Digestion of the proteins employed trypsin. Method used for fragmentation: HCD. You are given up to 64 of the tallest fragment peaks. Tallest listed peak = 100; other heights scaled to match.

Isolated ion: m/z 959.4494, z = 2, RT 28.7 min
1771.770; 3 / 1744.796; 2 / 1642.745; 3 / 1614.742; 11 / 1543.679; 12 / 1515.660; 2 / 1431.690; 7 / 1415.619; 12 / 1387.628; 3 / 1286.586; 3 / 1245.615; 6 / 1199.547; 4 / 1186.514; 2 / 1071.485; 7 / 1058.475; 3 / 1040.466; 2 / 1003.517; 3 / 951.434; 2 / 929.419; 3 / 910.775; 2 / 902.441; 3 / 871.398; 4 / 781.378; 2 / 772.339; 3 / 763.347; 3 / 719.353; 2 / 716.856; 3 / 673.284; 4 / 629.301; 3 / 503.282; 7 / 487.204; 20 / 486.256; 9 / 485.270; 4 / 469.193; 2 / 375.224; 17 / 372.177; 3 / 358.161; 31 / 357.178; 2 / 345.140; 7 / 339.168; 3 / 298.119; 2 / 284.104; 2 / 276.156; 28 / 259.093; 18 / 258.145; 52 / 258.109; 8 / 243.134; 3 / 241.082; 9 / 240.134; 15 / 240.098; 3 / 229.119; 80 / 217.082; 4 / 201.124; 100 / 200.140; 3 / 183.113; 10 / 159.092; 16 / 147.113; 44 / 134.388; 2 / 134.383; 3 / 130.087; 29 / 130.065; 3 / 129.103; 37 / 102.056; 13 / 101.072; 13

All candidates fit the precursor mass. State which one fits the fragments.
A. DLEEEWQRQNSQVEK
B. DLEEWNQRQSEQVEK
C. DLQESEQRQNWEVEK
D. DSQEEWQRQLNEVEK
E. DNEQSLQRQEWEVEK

The answer is DLEEWNQRQSEQVEK, option B. The number of matched b and y ions is 13 for A, 19 for B, 11 for C, 7 for D and 7 for E.

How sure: 0.99
Marked peaks: 101.072 is imm. Q; 102.056 is imm. E; 129.103 is y1-H2O; 130.087 is y1-NH3; 147.113 is y1; 159.092 is imm. W; 201.124 is a2; 217.082 is internal-SE; 229.119 is b2; 240.098 is internal-EQ-H2O; 241.082 is internal-EE-H2O; 243.134 is internal-LE; 258.109 is internal-EQ; 258.145 is y2-H2O; 259.093 is internal-EE; 276.156 is y2; 339.168 is internal-EQV-H2O; 345.140 is internal-QSE; 357.178 is internal-EQV; 358.161 is b3; 372.177 is internal-LEE; 375.224 is y3; 469.193 is b4-H2O; 485.270 is y4-H2O; 486.256 is y4-NH3; 487.204 is b4; 503.282 is y4; 673.284 is b5; 719.353 is y6; 772.339 is b12(2+); 1003.517 is y8; 1071.485 is b8; 1199.547 is b9; 1245.615 is y10; 1286.586 is b10; 1387.628 is a11; 1415.619 is b11; 1431.690 is y11; 1543.679 is b12; 1614.742 is a13; 1642.745 is b13